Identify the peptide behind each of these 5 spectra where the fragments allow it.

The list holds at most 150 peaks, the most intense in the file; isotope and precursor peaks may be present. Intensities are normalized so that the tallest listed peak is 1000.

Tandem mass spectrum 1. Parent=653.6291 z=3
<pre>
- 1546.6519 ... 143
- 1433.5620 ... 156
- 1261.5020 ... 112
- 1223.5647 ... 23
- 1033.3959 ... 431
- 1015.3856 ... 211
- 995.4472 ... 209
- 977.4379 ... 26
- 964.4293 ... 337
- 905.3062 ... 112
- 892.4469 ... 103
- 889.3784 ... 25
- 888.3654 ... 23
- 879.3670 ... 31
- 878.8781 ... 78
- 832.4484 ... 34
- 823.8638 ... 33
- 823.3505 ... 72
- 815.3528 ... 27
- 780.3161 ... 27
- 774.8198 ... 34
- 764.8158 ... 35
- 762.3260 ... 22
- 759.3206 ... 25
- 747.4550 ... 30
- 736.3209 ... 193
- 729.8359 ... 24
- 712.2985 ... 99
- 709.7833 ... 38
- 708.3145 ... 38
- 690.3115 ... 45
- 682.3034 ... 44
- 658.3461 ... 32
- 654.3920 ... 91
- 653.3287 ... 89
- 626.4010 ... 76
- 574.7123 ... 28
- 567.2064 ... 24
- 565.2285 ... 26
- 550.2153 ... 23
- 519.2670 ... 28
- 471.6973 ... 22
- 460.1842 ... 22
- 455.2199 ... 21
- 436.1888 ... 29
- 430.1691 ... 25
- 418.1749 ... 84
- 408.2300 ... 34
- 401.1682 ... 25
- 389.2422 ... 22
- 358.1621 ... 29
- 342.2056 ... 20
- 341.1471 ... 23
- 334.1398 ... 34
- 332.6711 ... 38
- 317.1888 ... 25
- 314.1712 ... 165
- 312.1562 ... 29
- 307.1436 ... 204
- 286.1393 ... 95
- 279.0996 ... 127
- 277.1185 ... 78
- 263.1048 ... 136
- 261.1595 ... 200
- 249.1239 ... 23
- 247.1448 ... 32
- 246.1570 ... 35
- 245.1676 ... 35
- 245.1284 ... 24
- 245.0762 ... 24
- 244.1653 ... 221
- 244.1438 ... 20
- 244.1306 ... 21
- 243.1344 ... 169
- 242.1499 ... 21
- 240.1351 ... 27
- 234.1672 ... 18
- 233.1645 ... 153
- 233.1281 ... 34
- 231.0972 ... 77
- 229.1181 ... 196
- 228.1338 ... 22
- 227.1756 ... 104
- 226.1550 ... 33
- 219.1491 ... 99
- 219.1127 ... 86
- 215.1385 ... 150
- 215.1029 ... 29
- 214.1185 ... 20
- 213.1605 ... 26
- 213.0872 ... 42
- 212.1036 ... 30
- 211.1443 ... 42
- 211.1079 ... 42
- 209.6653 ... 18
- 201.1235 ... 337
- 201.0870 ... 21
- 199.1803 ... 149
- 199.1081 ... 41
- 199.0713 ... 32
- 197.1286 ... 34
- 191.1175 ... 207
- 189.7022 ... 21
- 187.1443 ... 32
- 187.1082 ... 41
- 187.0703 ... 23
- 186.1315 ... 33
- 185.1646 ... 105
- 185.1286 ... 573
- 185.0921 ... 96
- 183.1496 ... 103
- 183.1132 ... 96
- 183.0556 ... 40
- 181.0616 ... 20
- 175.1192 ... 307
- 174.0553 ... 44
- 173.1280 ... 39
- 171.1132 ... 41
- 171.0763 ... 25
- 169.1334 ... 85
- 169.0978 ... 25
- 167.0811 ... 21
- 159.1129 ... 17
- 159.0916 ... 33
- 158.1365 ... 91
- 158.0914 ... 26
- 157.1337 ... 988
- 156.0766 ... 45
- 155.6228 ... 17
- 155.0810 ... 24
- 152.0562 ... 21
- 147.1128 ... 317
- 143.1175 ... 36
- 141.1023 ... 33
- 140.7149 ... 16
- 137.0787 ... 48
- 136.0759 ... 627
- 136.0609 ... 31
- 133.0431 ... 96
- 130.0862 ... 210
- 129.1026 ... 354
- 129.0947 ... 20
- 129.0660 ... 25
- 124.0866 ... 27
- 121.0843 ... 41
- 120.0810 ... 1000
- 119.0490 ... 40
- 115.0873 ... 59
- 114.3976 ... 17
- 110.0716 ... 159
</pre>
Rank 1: ALEVLGDLDPSVFEEC(cam)K, carrying a calcium ion in place of two protons (+37.947 Da) at an undetermined site
Match probability: 90%
Annotation:
| m/z | ion |
|---|---|
| 120.0810 | imm. F |
| 121.0843 | imm. F M+1 |
| 129.1026 | y1-H2O |
| 130.0862 | y1-NH3 |
| 133.0431 | imm. C(cam) |
| 147.1128 | y1 |
| 157.1337 | a2 |
| 158.1365 | a2 M+1 |
| 185.1286 | b2 |
| 186.1315 | b2 M+1 |
| 286.1393 | int. LGD |
| 307.1436 | y2 |
| 314.1712 | b3 |
| 418.1749 | y3-H2O |
| 436.1888 | y3 |
| 565.2285 | y4 |
| 574.7123 | y9^2 |
| 712.2985 | y5 |
| 764.8158 | y13-H2O^2 |
| 823.3505 | y14^2 |
| 878.8781 | y15-H2O^2 |
| 879.3670 | y15-NH3^2 |
| 964.4293 | b9 |
| 977.4379 | y8-H2O |
| 995.4472 | y8 |
| 1261.5020 | y10 |
| 1433.5620 | y12 |
| 1546.6519 | y13 |

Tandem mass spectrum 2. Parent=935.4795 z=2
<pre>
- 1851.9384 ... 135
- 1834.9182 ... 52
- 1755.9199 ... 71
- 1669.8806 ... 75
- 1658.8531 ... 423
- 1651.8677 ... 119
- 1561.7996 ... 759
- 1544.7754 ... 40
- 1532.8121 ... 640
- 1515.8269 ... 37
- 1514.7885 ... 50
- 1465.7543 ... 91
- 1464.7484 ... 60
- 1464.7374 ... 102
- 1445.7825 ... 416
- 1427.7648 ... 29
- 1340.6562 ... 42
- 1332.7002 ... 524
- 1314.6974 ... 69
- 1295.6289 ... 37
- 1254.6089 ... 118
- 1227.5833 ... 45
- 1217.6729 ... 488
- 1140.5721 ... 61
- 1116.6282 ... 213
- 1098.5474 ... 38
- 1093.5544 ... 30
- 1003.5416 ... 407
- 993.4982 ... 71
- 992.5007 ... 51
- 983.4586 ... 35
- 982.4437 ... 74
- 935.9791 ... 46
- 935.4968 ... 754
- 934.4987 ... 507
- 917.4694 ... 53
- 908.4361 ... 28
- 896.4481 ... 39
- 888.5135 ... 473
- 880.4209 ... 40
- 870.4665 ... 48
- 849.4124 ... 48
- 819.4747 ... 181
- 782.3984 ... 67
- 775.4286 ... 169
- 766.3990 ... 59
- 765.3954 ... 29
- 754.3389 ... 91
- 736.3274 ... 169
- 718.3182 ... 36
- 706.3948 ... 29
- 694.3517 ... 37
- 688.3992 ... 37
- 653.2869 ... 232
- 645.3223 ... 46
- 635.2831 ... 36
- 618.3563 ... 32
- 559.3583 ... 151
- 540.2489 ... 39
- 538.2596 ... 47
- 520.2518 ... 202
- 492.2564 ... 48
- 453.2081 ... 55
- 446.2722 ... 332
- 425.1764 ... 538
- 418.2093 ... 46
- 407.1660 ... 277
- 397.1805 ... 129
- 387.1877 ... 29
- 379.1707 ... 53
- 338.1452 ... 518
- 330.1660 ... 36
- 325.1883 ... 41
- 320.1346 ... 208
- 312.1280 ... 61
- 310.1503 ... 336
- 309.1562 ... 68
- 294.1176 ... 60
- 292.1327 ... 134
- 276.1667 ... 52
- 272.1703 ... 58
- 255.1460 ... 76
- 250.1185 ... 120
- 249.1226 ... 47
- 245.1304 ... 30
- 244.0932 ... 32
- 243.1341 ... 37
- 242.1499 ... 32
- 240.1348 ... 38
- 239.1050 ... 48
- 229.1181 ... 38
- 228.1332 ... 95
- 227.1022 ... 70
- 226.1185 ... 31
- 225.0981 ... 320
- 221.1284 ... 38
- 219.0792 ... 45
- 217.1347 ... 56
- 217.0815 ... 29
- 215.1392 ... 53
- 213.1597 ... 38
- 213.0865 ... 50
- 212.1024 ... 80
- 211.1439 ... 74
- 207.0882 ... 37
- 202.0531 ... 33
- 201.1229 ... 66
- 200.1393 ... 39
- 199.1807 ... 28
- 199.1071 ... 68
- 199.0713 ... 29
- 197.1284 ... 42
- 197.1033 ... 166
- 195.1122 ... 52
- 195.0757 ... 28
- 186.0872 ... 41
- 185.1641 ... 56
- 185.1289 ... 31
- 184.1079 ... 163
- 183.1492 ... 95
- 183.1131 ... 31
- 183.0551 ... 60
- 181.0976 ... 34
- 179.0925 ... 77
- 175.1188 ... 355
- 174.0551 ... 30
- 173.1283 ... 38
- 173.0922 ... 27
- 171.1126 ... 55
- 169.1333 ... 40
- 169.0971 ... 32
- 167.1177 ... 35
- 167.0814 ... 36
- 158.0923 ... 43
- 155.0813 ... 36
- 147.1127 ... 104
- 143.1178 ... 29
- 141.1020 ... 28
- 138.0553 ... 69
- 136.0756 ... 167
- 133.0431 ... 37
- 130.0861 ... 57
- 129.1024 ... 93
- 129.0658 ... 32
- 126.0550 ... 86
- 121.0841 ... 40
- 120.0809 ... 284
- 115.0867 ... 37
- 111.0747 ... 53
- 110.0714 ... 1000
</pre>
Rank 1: NPPPPINFIEW(kyn)DGLTR
Match probability: 85%
Alternative assignments: something else (15%)
Explained intensity: 19%
Bonds covered: 11 of 15
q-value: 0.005
Annotation:
| m/z | ion |
|---|---|
| 120.0809 | imm. F |
| 121.0841 | imm. F M+1 |
| 158.0923 | y1-NH3 |
| 175.1188 | y1 |
| 184.1079 | a2 |
| 195.0757 | b2-NH3 |
| 212.1024 | b2 |
| 276.1667 | y2 |
| 292.1327 | b3-NH3 |
| 309.1562 | b3 |
| 325.1883 | int. PIN |
| 387.1877 | int. DGLT |
| 446.2722 | y4 |
| 880.4209 | y7 |
| 993.4982 | y8 |
| 1140.5721 | y9 |
| 1254.6089 | y10 |
| 1464.7484 | y12 |
| 1465.7543 | y12 M+1 |
| 1544.7754 | y13-NH3 |
| 1561.7996 | y13 |
| 1658.8531 | y14 |
| 1755.9199 | y15 |

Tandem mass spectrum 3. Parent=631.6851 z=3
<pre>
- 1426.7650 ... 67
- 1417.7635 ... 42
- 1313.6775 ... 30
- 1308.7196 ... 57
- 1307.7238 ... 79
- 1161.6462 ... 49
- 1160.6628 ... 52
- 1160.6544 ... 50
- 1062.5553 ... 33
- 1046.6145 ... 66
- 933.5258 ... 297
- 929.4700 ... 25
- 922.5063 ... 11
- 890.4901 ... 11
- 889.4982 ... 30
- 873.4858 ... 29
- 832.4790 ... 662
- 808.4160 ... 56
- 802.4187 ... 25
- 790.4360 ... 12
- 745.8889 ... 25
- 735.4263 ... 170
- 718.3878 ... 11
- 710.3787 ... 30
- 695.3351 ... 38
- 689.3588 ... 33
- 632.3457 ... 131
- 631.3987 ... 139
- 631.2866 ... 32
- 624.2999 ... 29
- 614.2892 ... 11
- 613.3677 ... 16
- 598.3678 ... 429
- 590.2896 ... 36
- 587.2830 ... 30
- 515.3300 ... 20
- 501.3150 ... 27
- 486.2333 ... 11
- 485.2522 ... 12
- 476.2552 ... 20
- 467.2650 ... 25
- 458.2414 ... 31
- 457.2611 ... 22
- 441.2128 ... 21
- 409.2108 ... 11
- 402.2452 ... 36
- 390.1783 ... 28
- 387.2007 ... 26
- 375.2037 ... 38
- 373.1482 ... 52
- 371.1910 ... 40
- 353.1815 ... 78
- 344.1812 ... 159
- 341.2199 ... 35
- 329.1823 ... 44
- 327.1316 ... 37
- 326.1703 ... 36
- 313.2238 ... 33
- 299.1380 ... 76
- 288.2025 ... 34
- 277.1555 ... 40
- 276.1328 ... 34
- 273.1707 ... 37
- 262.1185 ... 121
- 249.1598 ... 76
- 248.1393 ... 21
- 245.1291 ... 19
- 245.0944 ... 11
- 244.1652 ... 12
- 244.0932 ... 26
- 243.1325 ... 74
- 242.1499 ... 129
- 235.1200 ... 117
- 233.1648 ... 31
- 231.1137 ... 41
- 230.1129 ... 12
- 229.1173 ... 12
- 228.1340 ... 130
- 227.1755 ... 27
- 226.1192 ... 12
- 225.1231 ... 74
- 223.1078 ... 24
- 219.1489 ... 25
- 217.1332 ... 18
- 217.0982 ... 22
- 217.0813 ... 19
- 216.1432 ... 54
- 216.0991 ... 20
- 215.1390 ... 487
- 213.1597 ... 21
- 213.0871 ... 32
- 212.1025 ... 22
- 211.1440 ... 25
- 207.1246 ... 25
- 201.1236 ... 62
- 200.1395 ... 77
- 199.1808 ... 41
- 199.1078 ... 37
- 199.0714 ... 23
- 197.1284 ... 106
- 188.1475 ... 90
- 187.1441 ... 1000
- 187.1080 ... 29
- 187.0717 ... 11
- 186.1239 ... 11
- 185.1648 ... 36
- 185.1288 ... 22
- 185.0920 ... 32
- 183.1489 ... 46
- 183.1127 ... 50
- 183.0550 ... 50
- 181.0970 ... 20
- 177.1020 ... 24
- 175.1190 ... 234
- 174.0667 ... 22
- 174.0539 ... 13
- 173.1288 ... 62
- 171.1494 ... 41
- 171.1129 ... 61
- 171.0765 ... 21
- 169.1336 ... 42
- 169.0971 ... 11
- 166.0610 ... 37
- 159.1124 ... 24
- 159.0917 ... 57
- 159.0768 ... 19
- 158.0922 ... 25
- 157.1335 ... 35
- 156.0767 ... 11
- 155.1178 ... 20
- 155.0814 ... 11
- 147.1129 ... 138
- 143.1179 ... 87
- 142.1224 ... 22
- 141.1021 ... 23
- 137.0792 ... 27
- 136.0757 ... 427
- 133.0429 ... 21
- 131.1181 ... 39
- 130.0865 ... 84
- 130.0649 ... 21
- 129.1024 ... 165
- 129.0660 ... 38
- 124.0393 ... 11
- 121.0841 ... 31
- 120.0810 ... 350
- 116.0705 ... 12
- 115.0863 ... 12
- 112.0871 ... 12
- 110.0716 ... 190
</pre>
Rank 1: TLELQFNITPHPVVQR picked at isotope +1
Match probability: 99%
Explained intensity: 60%
Bonds covered: 13 of 15
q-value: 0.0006
Annotation:
| m/z | ion |
|---|---|
| 110.0716 | imm. H |
| 112.0871 | imm. R-NH3 |
| 120.0810 | imm. F |
| 121.0841 | imm. F M+1 |
| 158.0922 | y1-NH3 |
| 171.1129 | int. TP-CO |
| 175.1190 | y1 |
| 181.0970 | int. TP-H2O |
| 187.1441 | a2 |
| 188.1475 | a2 M+1 |
| 197.1284 | b2-H2O |
| 199.1078 | int. TP |
| 200.1395 | int. NI-CO |
| 207.1246 | int. PH-CO |
| 215.1390 | b2 |
| 216.1432 | b2 M+1 |
| 225.1231 | int. LE-H2O |
| 228.1340 | int. NI |
| 235.1200 | int. PH |
| 242.1499 | int. LQ |
| 243.1325 | int. LE |
| 248.1393 | int. QF-CO |
| 262.1185 | int. FN |
| 276.1328 | int. QF |
| 326.1703 | b3-H2O |
| 329.1823 | int. NIT |
| 344.1812 | b3 |
| 353.1815 | int. ELQ-H2O |
| 371.1910 | int. ELQ |
| 375.2037 | int. FNI |
| 390.1783 | int. QFN |
| 402.2452 | y3 |
| 457.2611 | b4 |
| 467.2650 | y8^2 |
| 501.3150 | y4 |
| 598.3678 | y5 |
| 718.3878 | y12^2 |
| 735.4263 | y6 |
| 832.4790 | y7 |
| 933.5258 | y8 |
| 1046.6145 | y9 |
| 1160.6544 | y10 |
| 1307.7238 | y11 |
| 1308.7196 | y11 M+1 |
| 1417.7635 | y12-H2O |

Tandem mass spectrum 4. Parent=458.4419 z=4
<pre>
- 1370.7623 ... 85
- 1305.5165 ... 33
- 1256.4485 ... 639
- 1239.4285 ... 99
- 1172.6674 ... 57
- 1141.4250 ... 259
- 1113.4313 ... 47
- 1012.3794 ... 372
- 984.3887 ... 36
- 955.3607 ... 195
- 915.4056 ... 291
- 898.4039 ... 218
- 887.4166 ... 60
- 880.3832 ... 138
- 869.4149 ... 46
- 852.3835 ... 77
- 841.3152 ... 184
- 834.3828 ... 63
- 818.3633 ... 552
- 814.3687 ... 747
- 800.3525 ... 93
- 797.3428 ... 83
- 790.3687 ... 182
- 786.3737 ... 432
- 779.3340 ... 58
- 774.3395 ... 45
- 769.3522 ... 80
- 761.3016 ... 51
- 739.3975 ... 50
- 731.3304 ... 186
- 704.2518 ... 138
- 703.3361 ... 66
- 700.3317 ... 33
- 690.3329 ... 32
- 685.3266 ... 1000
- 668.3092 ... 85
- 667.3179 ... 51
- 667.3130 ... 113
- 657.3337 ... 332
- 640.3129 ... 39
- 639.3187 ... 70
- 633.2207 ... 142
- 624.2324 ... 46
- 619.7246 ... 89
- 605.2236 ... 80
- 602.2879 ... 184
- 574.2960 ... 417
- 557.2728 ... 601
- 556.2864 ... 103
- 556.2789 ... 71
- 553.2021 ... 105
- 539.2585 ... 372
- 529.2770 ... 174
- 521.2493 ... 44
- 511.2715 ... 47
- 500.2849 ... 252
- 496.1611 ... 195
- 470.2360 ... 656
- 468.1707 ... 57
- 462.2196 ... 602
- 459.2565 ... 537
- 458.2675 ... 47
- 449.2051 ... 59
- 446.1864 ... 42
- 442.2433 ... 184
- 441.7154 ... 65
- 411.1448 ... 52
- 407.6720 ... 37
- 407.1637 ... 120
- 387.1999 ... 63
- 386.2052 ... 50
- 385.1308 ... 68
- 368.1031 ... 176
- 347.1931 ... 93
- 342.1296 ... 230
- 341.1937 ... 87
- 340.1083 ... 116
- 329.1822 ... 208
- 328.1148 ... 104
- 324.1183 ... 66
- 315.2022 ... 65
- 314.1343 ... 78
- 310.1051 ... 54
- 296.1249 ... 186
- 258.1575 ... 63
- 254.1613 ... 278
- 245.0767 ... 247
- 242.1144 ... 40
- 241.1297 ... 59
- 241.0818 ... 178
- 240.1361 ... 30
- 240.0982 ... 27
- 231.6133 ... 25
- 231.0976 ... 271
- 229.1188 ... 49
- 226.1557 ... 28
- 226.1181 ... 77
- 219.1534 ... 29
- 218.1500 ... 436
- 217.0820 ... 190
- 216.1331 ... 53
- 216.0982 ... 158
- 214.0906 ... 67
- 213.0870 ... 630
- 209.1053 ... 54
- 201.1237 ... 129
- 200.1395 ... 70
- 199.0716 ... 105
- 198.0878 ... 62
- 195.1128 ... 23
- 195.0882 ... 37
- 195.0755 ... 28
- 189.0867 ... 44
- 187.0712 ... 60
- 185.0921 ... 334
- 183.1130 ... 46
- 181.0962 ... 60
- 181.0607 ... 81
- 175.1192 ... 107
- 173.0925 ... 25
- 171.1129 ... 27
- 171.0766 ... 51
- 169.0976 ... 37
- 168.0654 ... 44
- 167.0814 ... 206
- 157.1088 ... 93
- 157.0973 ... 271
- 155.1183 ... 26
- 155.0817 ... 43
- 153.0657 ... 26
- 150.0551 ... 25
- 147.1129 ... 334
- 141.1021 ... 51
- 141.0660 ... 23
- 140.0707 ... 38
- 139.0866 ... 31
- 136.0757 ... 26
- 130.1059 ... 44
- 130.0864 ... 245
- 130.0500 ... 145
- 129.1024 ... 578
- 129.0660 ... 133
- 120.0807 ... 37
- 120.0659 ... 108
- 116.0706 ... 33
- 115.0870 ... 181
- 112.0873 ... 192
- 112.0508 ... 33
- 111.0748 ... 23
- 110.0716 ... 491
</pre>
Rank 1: C(pyrocam)SHQHAHGGGEDIDEAK
Match probability: 70%
Alternative assignments: something else (30%)
Annotation:
| m/z | ion |
|---|---|
| 110.0716 | imm. H |
| 111.0748 | imm. H M+1 |
| 129.1024 | y1-H2O |
| 130.0864 | y1-NH3 |
| 130.1059 | y1-H2O M+1 |
| 147.1129 | y1 |
| 200.1395 | y2-H2O |
| 201.1237 | y2-NH3 |
| 218.1500 | y2 |
| 219.1534 | y2 M+1 |
| 231.6133 | y4^2 |
| 329.1822 | y3-H2O |
| 340.1083 | a3 |
| 347.1931 | y3 |
| 368.1031 | b3 |
| 462.2196 | y4 |
| 496.1611 | b4 |
| 605.2236 | a5 |
| 619.7246 | b12-H2O^2 |
| 633.2207 | b5 |
| 690.3329 | y6 |
| 704.2518 | b6 |
| 841.3152 | b7 |
| 915.4056 | y9-H2O |
| 955.3607 | b9 |
| 984.3887 | a10 |
| 1012.3794 | b10 |
| 1113.4313 | a11 |
| 1141.4250 | b11 |
| 1239.4285 | b12-NH3 |
| 1256.4485 | b12 |

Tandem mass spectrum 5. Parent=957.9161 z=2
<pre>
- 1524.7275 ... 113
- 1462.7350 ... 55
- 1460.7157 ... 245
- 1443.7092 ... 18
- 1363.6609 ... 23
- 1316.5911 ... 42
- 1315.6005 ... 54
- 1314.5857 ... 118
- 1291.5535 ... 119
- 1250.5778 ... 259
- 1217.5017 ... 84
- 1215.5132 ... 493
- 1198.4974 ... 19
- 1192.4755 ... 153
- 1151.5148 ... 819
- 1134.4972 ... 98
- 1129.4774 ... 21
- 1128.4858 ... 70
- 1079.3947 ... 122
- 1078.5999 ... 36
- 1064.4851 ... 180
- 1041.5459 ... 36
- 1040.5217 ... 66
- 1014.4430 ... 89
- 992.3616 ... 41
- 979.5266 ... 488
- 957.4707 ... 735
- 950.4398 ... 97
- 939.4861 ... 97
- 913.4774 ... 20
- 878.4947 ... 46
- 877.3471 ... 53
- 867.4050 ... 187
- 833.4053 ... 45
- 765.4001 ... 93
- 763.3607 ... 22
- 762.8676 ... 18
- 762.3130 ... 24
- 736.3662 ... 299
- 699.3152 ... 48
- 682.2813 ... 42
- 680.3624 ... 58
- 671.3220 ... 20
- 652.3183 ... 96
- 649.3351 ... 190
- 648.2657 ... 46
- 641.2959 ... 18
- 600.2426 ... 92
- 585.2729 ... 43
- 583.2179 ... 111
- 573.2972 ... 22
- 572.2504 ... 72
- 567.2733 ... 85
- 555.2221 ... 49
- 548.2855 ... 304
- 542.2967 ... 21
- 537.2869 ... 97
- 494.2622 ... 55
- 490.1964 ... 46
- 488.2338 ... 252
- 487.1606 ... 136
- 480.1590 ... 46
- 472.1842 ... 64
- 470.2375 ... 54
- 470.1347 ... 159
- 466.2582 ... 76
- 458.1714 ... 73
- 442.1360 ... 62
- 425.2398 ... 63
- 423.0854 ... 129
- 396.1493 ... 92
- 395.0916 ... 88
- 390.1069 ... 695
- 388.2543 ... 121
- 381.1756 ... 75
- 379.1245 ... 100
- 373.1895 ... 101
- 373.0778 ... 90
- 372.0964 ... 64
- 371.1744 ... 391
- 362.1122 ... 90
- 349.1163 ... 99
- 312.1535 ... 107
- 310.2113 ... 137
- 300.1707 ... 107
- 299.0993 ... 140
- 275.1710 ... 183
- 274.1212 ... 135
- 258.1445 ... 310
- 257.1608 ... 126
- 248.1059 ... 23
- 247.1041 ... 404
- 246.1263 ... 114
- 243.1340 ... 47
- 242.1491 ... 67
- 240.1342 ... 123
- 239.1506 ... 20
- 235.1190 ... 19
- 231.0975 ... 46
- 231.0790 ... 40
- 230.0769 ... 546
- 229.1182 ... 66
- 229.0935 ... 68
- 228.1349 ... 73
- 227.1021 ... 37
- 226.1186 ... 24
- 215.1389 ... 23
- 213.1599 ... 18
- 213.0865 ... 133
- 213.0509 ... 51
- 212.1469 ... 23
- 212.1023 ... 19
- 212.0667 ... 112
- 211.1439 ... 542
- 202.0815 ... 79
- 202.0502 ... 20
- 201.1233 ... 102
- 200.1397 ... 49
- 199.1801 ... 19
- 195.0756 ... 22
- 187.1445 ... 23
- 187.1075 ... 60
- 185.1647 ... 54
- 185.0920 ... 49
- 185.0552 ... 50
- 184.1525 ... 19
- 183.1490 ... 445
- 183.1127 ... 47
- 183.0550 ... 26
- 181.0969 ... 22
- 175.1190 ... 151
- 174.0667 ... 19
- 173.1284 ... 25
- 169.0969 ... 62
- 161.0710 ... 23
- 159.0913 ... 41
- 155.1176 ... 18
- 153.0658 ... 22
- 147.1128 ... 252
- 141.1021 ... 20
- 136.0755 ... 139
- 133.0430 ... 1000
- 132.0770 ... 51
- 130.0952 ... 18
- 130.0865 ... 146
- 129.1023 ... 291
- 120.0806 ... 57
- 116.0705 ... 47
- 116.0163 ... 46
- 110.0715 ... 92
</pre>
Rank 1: DNC(cam)PLVSNM(ox)MSTC(cam)LQK picked at isotope +1
Match probability: 98%
Explained intensity: 50%
Bonds covered: 14 of 15
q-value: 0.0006
Annotation:
| m/z | ion |
|---|---|
| 129.1023 | y1-H2O |
| 130.0865 | y1-NH3 |
| 133.0430 | imm. C(cam) |
| 147.1128 | y1 |
| 202.0815 | a2 |
| 212.0667 | b2-H2O |
| 213.0509 | b2-NH3 |
| 230.0769 | b2 |
| 231.0790 | b2 M+1 |
| 257.1608 | y2-H2O |
| 258.1445 | y2-NH3 |
| 275.1710 | y2 |
| 310.2113 | int. PLV |
| 349.1163 | int. SNM(ox) |
| 362.1122 | a3 |
| 371.1744 | int. C(cam)PL |
| 372.0964 | b3-H2O |
| 373.0778 | b3-NH3 |
| 388.2543 | y3 |
| 390.1069 | b3 |
| 470.1347 | b4-NH3 |
| 480.1590 | int. SNM(ox)M |
| 487.1606 | b4 |
| 548.2855 | y4 |
| 572.2504 | a5 |
| 583.2179 | b5-NH3 |
| 600.2426 | b5 |
| 649.3351 | y5 |
| 671.3220 | a6 |
| 682.2813 | b6-NH3 |
| 699.3152 | b6 |
| 736.3662 | y6 |
| 762.8676 | y13^2 |
| 867.4050 | y7 |
| 950.4398 | y8-CH4SO |
| 1014.4430 | y8 |
| 1064.4851 | y9-CH4SO |
| 1128.4858 | y9 |
| 1151.5148 | y10-CH4SO |
| 1198.4974 | y10-NH3 |
| 1215.5132 | y10 |
| 1314.5857 | y11 |
| 1315.6005 | y11 M+1 |
| 1460.7157 | y13-CH4SO |
| 1524.7275 | y13 |

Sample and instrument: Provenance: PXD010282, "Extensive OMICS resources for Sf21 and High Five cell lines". Species listed for the study: Spodoptera frugiperda and Trichoplusia ni. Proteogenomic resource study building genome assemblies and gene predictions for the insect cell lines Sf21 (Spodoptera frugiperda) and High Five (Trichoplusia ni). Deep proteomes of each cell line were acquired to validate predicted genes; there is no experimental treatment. For digestion, trypsin was used. The peak lists were processed by MaxQuant, which moves fragments of known charge to their 1+ m/z.